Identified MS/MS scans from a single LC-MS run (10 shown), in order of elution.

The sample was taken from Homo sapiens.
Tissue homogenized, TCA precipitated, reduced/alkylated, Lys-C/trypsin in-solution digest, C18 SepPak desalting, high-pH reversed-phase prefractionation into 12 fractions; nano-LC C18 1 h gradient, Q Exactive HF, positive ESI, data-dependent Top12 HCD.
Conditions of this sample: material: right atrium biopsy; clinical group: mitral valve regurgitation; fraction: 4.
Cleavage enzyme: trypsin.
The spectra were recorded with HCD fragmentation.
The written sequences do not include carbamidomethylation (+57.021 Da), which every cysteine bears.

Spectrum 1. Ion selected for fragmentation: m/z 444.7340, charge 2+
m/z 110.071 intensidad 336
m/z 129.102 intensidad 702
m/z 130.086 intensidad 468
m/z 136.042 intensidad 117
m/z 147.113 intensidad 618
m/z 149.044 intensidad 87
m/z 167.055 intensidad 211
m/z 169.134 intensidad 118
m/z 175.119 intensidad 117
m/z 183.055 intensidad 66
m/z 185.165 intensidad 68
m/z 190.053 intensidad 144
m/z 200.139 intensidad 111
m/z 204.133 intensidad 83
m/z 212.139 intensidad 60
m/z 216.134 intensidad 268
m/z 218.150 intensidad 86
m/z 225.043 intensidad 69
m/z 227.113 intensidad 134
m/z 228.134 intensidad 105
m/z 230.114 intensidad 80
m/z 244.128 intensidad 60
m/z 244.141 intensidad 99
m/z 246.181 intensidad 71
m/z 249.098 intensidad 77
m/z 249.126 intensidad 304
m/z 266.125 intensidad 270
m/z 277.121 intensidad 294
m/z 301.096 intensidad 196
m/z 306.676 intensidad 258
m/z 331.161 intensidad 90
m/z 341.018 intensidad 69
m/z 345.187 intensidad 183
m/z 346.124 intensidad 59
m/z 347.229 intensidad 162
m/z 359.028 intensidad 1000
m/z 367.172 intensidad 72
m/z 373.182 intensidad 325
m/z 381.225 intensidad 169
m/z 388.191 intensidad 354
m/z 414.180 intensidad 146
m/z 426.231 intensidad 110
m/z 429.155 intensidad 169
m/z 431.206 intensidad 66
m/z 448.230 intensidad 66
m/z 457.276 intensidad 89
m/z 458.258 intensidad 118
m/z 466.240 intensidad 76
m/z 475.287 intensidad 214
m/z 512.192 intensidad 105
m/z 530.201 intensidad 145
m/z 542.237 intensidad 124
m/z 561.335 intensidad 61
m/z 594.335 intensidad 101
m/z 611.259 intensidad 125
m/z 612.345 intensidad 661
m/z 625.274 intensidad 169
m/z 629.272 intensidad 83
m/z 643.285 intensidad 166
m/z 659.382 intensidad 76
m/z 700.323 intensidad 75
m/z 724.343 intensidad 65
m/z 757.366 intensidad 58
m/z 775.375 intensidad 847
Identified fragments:
147.113: y1
246.181: y2
347.229: y3
475.287: y4
612.345: y5
306.676: y5++
775.375: y6
388.191: y6++
277.121: b2
414.180: b3
542.237: b4
643.285: b5
129.102: y1-H2O
130.086: y1-NH3
457.276: y4-H2O
458.258: y4-NH3
594.335: y5-H2O
757.366: y6-H2O
625.274: b5-H2O
724.343: b6-H2O
249.126: a2
230.114: int. QT
266.125: int. HQ
301.096: int. M[Dioxidation]H
367.172: int. HQT
429.155: int. M[Dioxidation]HQ
466.240: int. HQTV
530.201: int. M[Dioxidation]HQT
110.071: H immonium
Sequence: IM[Dioxidation]HQTVK, probability 90%
Modifications: dioxidation on M2
Bonds covered: 6 of 6

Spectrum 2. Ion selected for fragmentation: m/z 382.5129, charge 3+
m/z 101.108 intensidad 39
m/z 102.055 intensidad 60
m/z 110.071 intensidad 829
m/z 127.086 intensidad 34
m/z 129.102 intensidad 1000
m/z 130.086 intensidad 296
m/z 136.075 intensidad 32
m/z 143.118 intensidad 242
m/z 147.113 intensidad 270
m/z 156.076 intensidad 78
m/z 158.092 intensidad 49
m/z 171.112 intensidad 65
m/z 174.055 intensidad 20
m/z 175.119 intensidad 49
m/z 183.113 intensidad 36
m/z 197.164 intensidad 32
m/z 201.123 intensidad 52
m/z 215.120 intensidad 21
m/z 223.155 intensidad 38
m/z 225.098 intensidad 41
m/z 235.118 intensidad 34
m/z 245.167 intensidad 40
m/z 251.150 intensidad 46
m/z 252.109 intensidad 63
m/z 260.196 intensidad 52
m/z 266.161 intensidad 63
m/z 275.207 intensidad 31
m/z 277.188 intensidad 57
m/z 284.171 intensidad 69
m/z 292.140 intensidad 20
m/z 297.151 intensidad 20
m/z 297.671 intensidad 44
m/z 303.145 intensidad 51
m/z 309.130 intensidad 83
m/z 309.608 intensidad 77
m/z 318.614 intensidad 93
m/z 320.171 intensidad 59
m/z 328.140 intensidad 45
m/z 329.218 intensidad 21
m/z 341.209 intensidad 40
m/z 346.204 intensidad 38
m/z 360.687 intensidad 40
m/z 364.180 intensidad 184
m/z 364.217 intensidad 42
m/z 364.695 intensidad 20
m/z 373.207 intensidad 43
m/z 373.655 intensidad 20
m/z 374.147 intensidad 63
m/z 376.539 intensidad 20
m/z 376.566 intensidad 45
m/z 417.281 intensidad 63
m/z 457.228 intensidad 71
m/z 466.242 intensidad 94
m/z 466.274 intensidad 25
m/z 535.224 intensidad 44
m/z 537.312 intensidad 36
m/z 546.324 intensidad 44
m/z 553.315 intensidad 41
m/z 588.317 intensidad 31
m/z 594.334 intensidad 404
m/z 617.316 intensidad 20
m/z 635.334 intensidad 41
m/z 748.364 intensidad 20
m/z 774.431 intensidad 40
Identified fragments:
147.113: y1
284.171: y2
252.109: b2
309.130: b3
535.224: b5
129.102: y1-H2O
130.086: y1-NH3
266.161: y2-H2O
101.108: K immonium
102.055: E immonium
110.071: H immonium
Sequence: HNGPEHW[Trp->Kynurenin]HK, probability 90%
Modifications: oxidation to kynurenine on W7
Bonds covered: 5 of 8

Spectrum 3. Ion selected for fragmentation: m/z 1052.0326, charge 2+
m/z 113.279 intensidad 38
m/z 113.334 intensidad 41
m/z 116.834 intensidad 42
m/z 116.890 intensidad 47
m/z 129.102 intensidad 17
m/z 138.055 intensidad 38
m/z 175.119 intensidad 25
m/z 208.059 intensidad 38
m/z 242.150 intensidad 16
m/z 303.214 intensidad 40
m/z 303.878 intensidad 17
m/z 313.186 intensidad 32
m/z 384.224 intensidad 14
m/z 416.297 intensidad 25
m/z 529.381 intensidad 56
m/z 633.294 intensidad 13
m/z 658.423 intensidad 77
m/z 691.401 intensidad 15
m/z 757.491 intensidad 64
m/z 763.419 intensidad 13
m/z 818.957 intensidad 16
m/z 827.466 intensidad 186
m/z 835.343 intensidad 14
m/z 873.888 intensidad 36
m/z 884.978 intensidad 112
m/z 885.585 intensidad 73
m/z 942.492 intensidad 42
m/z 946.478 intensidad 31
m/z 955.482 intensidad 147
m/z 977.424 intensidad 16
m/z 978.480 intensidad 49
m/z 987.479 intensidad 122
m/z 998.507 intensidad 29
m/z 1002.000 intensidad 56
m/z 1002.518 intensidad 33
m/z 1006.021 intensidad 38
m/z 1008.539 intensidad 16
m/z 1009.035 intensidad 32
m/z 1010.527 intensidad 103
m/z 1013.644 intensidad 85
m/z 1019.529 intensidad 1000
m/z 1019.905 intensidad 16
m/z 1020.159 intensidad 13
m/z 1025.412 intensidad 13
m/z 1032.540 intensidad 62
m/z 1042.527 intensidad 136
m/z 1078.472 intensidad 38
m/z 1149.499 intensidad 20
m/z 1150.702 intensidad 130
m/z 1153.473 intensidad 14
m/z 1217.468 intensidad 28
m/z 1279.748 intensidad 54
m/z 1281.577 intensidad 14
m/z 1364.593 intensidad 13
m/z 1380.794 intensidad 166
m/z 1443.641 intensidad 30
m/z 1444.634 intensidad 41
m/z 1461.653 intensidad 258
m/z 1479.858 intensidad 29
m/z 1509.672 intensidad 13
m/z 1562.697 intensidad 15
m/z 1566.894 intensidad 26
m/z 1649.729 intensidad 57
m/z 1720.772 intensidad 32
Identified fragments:
303.214: y2
416.297: y3
529.381: y4
658.423: y5
757.491: y6
885.585: y7
1013.644: y8
1150.702: y9
1279.748: y10
1380.794: y11
1479.858: y12
1566.894: y13
827.466: y14++
884.978: y15++
942.492: y16++
1217.468: b11
1444.634: b13
978.480: b17++
129.102: y1-H2O
818.957: y14-NH3++
1025.412: b10-CH4SO
1153.473: b11-CH4SO
1509.672: b14-CH4SO
1019.529: parent-CH4SO++
1042.527: parent-H2O++
Sequence: AM[Oxidation]DDSSVTEHQKVELLRK at M+1, probability 99%
Modifications: oxidation on M2
Bonds covered: 16 of 17

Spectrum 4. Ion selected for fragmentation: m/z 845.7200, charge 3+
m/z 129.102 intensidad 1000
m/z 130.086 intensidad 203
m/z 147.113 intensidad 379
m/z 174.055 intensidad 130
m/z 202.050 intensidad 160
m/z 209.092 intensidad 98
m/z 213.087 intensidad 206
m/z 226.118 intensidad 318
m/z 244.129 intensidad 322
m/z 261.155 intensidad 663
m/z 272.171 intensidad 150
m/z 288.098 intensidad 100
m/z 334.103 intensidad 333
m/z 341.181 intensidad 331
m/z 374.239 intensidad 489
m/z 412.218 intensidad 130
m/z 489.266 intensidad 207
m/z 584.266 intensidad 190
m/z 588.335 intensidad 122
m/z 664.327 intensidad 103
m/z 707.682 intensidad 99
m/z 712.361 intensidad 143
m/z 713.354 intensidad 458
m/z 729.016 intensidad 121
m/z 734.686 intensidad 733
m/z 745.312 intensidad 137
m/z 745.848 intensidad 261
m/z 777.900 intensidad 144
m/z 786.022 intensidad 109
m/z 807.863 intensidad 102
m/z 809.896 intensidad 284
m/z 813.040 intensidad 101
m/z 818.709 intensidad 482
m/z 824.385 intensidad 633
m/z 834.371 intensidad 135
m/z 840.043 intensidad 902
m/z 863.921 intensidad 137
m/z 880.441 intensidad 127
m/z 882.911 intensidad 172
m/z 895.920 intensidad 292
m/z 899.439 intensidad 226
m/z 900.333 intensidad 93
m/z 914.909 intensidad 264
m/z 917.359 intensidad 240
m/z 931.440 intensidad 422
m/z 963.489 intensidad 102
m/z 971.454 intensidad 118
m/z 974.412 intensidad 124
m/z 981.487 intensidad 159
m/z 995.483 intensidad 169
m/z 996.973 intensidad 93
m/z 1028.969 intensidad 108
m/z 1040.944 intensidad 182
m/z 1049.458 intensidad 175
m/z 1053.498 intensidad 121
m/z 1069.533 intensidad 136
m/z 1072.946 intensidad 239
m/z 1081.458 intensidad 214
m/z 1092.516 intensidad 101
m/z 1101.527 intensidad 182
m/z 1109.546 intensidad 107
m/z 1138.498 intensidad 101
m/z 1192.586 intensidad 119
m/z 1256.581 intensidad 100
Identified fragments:
147.113: y1
261.155: y2
374.239: y3
489.266: y4
588.335: y5
880.441: y7
981.487: y8
1109.546: y9
1256.581: y10
745.848: y12++
809.896: y13++
895.920: y15++
931.440: y16++
995.483: y17++
1101.527: y19++
734.686: y19+++
334.103: b2
745.312: b6
917.359: b8
974.412: b16++
1081.458: b18++
129.102: y1-H2O
130.086: y1-NH3
244.129: y2-NH3
1092.516: y9-NH3
1192.586: y10-CH4SO
777.900: y13-CH4SO++
863.921: y15-CH4SO++
899.439: y16-CH4SO++
963.489: y17-CH4SO++
1069.533: y19-CH4SO++
900.333: b8-NH3
1072.946: b18-NH3++
824.385: parent-CH4SO+++
840.043: parent-NH3+++
213.087: int. DP
341.181: int. PDK
412.218: int. PDKA
584.266: int. PDKAGD
Sequence: W[Dioxidation]DPDKAGDKPHM[Oxidation]QTYEVDLNK, probability 90%
Modifications: dioxidation on W1 and oxidation on M12
Bonds covered: 15 of 20

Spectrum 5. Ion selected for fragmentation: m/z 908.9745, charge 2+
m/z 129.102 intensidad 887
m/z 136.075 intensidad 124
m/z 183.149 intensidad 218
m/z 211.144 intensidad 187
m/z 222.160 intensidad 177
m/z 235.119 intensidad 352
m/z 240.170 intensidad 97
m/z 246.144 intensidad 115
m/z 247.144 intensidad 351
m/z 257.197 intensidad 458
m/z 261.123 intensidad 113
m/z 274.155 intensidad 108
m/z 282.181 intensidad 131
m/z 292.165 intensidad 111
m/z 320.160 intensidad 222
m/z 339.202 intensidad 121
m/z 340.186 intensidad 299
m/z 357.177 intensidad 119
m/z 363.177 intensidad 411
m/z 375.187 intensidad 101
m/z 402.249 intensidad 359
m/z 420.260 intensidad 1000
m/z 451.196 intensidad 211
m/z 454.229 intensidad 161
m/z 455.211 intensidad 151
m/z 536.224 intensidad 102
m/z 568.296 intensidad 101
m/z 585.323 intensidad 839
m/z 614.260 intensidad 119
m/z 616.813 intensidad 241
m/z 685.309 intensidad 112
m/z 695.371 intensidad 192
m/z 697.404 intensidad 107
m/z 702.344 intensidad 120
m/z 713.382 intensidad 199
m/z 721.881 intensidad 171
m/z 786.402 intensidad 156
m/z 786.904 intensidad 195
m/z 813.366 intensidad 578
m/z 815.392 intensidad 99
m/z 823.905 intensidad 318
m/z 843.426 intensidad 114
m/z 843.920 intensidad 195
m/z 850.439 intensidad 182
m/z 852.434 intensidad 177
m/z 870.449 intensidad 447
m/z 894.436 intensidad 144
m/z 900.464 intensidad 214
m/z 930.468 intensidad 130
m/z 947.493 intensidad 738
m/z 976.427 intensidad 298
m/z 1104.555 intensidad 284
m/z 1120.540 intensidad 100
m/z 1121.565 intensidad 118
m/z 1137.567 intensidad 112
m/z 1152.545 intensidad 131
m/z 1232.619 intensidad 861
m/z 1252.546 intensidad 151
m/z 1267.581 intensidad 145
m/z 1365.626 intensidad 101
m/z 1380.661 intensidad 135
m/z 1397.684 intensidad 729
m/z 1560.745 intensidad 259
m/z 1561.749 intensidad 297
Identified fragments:
246.144: y2
375.187: y3
585.323: y5
713.382: y6
850.439: y7
947.493: y8
1137.567: y9
1397.684: y11
1560.745: y12
257.197: b2
420.260: b3
870.449: b6
1104.555: b8
1232.619: b9
616.813: b9++
721.881: b11++
786.402: b12++
843.426: b13++
357.177: y3-H2O
568.296: y5-NH3
695.371: y6-H2O
930.468: y8-NH3
1120.540: y9-NH3
1380.661: y11-NH3
240.170: b2-NH3
402.249: b3-H2O
852.434: b6-H2O
900.464: parent-NH3++
183.149: int. PI-CO
211.144: int. PI
235.119: int. PH
261.123: int. YP
292.165: int. KY
339.202: int. QPI
340.186: int. PIE
363.177: int. PHQ
451.196: int. PYW[Trp->Kynurenin]
454.229: int. PIEN
614.260: int. YPYW[Trp->Kynurenin]
685.309: int. PYW[Trp->Kynurenin]PH
813.366: int. PYW[Trp->Kynurenin]PHQ
136.075: Y immonium
786.904: b12++ 13C
843.920: b13++ 13C
1561.749: y12 13C
Sequence: KKYPYW[Trp->Kynurenin]PHQPIENL, probability 90%
Modifications: oxidation to kynurenine on W6
Bonds covered: 10 of 13

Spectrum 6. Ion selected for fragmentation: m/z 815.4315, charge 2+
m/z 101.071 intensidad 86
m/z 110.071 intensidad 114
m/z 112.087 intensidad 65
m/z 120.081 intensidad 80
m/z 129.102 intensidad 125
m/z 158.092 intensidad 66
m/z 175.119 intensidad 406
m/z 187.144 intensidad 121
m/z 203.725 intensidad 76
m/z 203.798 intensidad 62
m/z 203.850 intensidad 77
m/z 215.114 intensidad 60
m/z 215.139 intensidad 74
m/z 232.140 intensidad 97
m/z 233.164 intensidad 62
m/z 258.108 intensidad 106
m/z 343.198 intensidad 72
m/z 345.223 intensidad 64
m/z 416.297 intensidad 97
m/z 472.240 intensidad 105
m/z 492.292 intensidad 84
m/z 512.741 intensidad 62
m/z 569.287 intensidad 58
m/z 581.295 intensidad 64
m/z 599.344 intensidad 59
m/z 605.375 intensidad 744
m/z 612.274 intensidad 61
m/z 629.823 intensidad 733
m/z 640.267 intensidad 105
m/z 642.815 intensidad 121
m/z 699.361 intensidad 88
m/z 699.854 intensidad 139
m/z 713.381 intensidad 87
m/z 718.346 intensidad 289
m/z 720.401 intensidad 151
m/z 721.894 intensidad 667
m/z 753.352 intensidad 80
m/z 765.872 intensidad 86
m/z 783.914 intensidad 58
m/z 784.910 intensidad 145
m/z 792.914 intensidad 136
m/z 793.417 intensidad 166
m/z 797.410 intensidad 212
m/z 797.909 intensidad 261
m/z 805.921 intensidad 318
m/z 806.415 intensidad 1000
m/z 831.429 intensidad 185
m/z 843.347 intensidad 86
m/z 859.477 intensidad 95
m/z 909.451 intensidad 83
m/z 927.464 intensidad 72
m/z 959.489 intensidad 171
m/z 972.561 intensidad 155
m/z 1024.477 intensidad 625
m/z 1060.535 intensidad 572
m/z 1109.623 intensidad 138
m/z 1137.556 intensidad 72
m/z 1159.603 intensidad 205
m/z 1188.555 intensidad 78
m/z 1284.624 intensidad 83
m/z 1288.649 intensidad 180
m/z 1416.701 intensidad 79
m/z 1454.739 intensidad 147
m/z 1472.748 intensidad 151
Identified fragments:
175.119: y1
232.140: y2
345.223: y3
492.292: y4
605.375: y5
720.401: y6
599.344: y10++
721.894: y13++
640.267: b7
753.352: b8
909.451: b9
1024.477: b10
512.741: b10++
1137.556: b11
569.287: b11++
1284.624: b12
642.815: b12++
699.361: b13++
1454.739: b14
158.092: y1-NH3
215.114: y2-NH3
859.477: y7-NH3
972.561: y8-NH3
1109.623: y9-NH3
713.381: y13-NH3++
612.274: a7
805.921: parent-H2O++
806.415: parent-NH3++
110.071: H immonium
112.087: R-NH3 immonium
120.081: F immonium
Sequence: GEGTSAHLRDIFLGR at M+1, probability 99%
Modifications: none
Bonds covered: 10 of 14

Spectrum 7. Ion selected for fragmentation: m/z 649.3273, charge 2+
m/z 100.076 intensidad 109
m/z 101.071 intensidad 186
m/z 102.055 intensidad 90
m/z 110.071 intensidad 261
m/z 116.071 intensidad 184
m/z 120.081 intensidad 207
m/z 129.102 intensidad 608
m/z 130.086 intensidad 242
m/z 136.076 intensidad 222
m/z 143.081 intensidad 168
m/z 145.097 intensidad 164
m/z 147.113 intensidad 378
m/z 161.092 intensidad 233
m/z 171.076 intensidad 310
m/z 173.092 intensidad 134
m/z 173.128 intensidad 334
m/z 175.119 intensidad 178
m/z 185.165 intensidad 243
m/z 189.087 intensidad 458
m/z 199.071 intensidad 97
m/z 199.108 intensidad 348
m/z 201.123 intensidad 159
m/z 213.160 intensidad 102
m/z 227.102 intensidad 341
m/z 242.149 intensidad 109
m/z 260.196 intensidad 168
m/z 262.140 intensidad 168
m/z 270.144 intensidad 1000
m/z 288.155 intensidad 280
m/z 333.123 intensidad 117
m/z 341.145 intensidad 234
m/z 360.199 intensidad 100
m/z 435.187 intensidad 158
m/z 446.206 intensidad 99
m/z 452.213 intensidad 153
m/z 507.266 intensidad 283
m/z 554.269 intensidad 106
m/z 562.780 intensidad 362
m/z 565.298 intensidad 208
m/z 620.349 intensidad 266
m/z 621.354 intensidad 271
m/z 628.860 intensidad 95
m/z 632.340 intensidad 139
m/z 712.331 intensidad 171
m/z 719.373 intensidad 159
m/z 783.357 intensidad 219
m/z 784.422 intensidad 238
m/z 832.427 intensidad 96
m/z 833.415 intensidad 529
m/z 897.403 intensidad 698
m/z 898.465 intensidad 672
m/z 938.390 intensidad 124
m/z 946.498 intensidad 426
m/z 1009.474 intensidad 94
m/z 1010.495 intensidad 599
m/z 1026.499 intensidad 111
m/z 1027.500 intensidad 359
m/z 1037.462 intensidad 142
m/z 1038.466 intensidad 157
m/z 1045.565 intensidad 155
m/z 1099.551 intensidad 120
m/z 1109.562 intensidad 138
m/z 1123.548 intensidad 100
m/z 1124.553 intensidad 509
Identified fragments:
147.113: y1
262.140: y2
452.213: y3
565.298: y4
712.331: y5
897.403: y7
1010.495: y8
1109.562: y9
189.087: b2
288.155: b3
129.102: y1-H2O
130.086: y1-NH3
435.187: y3-NH3
719.373: y6-CH4SO
833.415: y7-CH4SO
946.498: y8-CH4SO
1045.565: y9-CH4SO
171.076: b2-H2O
270.144: b3-H2O
161.092: a2
333.123: int. NAM[Oxidation]
446.206: int. INAM[Oxidation]
Sequence: STVINAM[Oxidation]LW[Trp->Kynurenin]DK, probability 90%
Modifications: oxidation on M7 and oxidation to kynurenine on W9
Bonds covered: 8 of 10

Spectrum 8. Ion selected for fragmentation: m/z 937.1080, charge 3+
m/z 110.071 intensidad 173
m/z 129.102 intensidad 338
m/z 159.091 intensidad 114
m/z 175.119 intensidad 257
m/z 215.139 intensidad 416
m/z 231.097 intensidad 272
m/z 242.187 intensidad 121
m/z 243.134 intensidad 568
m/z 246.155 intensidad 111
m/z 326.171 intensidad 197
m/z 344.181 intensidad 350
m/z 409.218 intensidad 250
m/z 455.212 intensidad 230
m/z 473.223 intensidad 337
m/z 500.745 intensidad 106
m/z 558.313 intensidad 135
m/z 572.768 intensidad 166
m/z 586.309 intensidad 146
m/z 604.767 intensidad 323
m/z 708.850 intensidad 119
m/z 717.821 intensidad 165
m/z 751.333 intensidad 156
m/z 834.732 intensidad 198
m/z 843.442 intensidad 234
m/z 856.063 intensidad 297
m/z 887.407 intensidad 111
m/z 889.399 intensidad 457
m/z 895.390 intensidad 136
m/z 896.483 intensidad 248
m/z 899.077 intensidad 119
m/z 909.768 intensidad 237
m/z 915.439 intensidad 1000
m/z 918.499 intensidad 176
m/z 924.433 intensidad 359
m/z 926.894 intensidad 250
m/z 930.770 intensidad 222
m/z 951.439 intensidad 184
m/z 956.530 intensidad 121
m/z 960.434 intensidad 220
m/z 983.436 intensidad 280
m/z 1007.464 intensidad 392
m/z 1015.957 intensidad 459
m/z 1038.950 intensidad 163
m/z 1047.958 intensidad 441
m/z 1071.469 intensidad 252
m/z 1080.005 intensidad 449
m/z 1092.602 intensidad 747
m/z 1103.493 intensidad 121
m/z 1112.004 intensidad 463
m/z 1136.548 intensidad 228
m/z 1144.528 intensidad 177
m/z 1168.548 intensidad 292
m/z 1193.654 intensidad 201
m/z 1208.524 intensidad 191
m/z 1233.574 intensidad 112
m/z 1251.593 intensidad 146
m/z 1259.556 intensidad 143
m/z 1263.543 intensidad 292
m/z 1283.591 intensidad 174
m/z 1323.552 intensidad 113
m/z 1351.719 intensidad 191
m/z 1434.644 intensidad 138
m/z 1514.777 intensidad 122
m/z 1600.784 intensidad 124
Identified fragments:
175.119: y1
246.155: y2
409.218: y3
924.433: y7
1071.469: y8
1208.524: y9
604.767: y9++
1323.552: y10
926.894: y14++
983.436: y15++
1047.958: y16++
1112.004: y17++
1168.548: y18++
1283.591: y20++
856.063: y20+++
899.077: y21+++
243.134: b2
344.181: b3
473.223: b4
586.309: b5
843.442: b7
956.530: b8
1600.784: b13
1007.464: y8-CH4SO
1144.528: y9-CH4SO
572.768: y9-CH4SO++
1259.556: y10-CH4SO
951.439: y15-CH4SO++
1015.957: y16-CH4SO++
1038.950: y16-H2O++
1080.005: y17-CH4SO++
1103.493: y17-NH3++
1136.548: y18-CH4SO++
1251.593: y20-CH4SO++
326.171: b3-H2O
455.212: b4-H2O
215.139: a2
558.313: a5
915.439: parent-CH4SO+++
930.770: parent-H2O+++
231.097: int. ET
242.187: int. LK
110.071: H immonium
159.091: W immonium
Sequence: LETELKELNTQWDHM[Oxidation]CQQVYAR at M+1, probability 99%
Modifications: oxidation on M15
Bonds covered: 15 of 21

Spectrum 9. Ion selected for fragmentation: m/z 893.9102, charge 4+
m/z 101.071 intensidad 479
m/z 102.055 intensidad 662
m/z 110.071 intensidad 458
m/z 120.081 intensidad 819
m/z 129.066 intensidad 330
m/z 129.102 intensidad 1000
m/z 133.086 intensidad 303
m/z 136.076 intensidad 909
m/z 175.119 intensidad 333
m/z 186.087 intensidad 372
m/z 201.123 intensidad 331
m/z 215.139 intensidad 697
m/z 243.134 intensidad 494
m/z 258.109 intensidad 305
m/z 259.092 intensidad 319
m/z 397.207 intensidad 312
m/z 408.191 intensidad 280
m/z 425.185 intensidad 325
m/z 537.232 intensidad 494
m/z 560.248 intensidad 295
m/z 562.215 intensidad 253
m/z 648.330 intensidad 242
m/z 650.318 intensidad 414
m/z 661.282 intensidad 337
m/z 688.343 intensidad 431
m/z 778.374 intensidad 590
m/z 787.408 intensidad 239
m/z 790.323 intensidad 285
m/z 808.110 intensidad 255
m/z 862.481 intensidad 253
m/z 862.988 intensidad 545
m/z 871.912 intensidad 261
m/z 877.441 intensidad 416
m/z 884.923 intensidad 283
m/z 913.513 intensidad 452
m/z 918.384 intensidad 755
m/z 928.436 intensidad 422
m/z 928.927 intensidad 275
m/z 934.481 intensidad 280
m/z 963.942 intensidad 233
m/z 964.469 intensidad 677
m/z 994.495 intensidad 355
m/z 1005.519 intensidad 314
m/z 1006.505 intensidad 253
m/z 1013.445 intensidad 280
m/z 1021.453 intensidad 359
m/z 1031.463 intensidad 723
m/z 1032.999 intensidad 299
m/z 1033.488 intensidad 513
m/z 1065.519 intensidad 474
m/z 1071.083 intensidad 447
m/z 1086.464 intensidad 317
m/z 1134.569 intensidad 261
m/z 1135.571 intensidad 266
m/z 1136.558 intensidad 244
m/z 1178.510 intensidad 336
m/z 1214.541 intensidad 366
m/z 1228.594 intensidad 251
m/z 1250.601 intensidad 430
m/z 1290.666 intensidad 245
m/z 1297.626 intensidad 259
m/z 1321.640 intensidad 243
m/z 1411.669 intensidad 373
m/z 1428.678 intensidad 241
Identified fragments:
560.248: y5
688.343: y6
787.408: y7
934.481: y8
1005.519: y9
1134.569: y10
1297.626: y11
1411.669: y12
928.436: y16++
963.942: y17++
1021.453: y18++
1178.510: y21++
562.215: b5
661.282: b6
790.323: b7
918.384: b8
1031.463: b9
1013.445: b9-H2O
101.071: Q immonium
102.055: E immonium
110.071: H immonium
120.081: F immonium
136.076: Y immonium
1135.571: y10 13C
Sequence: MTEAEVEQLLAGQEDANGCINYEAFVKHIM[Oxidation]SG at M+2, probability 90%
Modifications: oxidation on M30
Bonds covered: 17 of 31

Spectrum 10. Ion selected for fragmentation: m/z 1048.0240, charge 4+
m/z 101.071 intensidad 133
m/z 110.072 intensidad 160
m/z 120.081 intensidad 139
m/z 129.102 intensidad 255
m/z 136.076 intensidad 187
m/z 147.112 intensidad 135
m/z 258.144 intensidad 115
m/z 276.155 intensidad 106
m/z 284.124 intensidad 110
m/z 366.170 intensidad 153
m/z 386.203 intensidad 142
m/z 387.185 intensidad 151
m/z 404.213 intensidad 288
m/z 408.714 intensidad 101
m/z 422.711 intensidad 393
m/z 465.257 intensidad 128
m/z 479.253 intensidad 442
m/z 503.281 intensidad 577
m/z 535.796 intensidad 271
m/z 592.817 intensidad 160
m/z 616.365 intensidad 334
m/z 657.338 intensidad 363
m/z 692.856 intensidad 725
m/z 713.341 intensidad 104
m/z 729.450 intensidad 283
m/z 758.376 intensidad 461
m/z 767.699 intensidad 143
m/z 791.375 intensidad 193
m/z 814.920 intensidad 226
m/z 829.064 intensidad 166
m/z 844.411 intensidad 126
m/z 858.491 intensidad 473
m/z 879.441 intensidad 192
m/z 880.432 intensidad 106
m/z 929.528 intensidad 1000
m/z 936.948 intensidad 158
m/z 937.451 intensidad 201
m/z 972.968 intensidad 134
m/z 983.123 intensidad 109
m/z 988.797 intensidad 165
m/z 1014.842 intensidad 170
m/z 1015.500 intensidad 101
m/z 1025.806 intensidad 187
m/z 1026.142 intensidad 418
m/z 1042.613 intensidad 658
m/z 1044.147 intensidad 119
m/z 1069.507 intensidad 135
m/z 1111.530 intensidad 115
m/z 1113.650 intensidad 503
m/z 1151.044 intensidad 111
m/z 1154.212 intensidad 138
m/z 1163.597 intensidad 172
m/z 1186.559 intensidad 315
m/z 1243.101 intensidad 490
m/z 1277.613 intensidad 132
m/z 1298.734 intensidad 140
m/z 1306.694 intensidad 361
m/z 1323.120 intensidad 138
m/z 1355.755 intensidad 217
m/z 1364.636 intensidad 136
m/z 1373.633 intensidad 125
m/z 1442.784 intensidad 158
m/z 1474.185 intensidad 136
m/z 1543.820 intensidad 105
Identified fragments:
147.112: y1
276.155: y2
404.213: y3
503.281: y4
616.365: y5
729.450: y6
858.491: y7
929.528: y8
1042.613: y9
1113.650: y10
1298.734: y12
1355.755: y13
1442.784: y14
1543.820: y15
366.170: b6++
844.411: b7
422.711: b7++
479.253: b8++
535.796: b9++
592.817: b10++
657.338: b11++
692.856: b12++
758.376: b13++
814.920: b14++
879.441: b15++
936.948: b16++
1069.507: b19++
713.341: b19+++
1151.044: b20++
767.699: b20+++
1186.559: b21++
791.375: b21+++
1243.101: b22++
829.064: b22+++
1323.120: b23++
1373.633: b24++
1474.185: b27++
983.123: b27+++
1025.806: b28+++
129.102: y1-H2O
258.144: y2-H2O
386.203: y3-H2O
387.185: y3-NH3
1364.636: b24-H2O++
101.071: Q immonium
110.072: H immonium
136.076: Y immonium
937.451: b16++ 13C
1026.142: b28+++ 13C
Sequence: DGQRHHLIINEAMLEDAGHYALCTSGGQALAELIVQEK at M+1, probability 99%
Modifications: only the fixed ones
Bonds covered: 30 of 37